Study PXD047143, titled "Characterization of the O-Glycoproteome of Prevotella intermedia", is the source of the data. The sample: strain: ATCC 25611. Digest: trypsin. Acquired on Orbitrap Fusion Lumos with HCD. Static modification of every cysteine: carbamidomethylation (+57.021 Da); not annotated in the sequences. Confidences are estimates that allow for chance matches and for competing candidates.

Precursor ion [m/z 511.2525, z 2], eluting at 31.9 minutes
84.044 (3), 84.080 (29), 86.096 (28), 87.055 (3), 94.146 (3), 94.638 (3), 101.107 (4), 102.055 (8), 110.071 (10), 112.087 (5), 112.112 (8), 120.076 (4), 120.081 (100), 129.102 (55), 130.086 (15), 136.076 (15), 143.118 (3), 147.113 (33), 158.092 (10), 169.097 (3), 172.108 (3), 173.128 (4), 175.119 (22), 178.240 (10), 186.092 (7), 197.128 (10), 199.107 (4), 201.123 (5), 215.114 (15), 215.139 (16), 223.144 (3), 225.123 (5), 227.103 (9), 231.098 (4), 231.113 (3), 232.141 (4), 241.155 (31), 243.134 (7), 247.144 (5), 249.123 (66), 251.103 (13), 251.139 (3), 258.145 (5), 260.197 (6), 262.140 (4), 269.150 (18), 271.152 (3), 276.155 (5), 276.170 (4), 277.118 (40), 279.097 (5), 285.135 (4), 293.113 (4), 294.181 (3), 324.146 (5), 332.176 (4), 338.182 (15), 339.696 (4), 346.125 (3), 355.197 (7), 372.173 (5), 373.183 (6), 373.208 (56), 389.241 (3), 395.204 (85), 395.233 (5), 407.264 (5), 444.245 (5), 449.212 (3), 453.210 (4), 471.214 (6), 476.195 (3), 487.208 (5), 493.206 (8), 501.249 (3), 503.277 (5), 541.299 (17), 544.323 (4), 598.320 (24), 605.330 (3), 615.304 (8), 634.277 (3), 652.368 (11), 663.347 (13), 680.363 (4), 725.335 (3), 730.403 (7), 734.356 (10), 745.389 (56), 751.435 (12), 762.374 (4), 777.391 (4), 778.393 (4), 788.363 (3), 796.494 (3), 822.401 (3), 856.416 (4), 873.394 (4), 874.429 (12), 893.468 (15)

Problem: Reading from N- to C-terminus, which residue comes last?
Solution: K, lysine.

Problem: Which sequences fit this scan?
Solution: FEFGPAPEK [firm, 99%]

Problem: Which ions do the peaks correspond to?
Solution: 84.044 = immonium E-H2O; 84.080 = immonium K-NH3; 101.107 = immonium K; 102.055 = immonium E; 120.081 = immonium F; 129.102 = y1-H2O; 130.086 = y1-NH3; 147.113 = y1; 249.123 = a2; 258.145 = y2-H2O; 271.152 = y5^2+; 276.155 = y2; 277.118 = b2; 355.197 = y3-H2O; 373.208 = y3; 444.245 = y4; 541.299 = y5; 598.320 = y6; 745.389 = y7; 856.416 = y8-H2O; 874.429 = y8

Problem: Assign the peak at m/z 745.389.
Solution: For m/z 745.389, the assignment is y7: the last 7 residues (FGPAPEK), charge 1+.

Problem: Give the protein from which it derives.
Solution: ADP-ribosylglycohydrolase (CUC04_07545, A0A2G9IHK6), residues 14 to 22; the same sequence is also encoded elsewhere (other genes: 6).